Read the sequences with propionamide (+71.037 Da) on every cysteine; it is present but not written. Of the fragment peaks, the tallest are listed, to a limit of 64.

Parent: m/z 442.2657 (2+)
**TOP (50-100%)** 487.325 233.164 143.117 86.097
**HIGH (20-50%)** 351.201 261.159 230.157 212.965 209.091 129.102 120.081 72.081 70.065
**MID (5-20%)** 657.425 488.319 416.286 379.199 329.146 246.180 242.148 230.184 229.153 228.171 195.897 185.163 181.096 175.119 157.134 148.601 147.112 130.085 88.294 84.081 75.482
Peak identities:
ion	m/z
y1 +K	147.11
y2 +V	246.18
y4 +GL	416.29
y5 +A	487.33
y7 +GI	657.43
y1-H2O	129.10
y1-NH3	130.09
y2-H2O	228.17
y2-NH3	229.15
b2-H2O	209.09
b4-H2O	379.20
int GIA	242.15
imm(P)	70.07
imm(V)	72.08
imm(K-NH3)	84.08
imm(L/I)	86.10
Match: EPGIAGLVK (99%)
Modifications: none; Chemical formula: C40H70N10O12; Precursor error: -0.7 ppm; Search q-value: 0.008; Protein: Thymocyte nuclear protein 1 (THYN1, A0AAA9TG00); Taxon: Bos taurus; Order not fixed by the main ion series: E1-P2, G3-I4, G6-L7

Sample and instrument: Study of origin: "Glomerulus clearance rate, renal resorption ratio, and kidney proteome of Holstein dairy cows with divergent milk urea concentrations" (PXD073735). The sample derives from Bos taurus. The digesting enzyme was trypsin. Data were collected on Q Exactive HF.